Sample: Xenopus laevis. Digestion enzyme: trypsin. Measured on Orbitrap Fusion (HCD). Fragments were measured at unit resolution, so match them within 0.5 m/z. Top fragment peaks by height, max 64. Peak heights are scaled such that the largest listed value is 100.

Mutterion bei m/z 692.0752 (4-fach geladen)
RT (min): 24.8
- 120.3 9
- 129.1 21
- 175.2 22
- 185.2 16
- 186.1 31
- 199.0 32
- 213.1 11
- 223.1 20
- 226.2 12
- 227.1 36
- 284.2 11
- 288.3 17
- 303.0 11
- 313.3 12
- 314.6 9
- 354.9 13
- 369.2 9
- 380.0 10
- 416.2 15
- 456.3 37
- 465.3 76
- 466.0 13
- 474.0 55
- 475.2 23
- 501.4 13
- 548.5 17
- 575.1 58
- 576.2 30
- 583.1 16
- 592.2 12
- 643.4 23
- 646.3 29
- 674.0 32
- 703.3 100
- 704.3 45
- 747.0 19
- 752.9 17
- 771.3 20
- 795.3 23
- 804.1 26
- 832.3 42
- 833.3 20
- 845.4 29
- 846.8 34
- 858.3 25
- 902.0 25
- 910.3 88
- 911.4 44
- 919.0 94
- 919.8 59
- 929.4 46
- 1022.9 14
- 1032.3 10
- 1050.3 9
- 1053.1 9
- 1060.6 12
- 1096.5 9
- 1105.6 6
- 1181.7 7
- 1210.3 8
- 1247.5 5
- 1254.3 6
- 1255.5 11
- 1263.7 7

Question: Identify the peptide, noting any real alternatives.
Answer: GQGSLGDKDPLADHTNTEPEGATGNQR
Certainty: confident, 99%

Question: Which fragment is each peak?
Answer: [(175.2, "y1"), (303.0, "y2"), (474.0, "y4"), (575.1, "y5"), (288.3, "y5^2+"), (646.3, "y6"), (703.3, "y7"), (832.3, "y8"), (929.4, "y9"), (465.3, "y9^2+"), (186.1, "b2"), (858.3, "b9"), (1254.3, "b13"), (747.0, "b15^2+"), (804.1, "b16^2+"), (919.0, "b18^2+"), (1032.3, "b20^2+"), (1060.6, "b21^2+"), (456.3, "y4-18"), (1255.5, "y12-18"), (1050.3, "b11-18"), (845.4, "b17-18^2+"), (1022.9, "b20-18^2+"), (475.2, "y4 M+1"), (704.3, "y7 M+1"), (833.3, "y8 M+1")]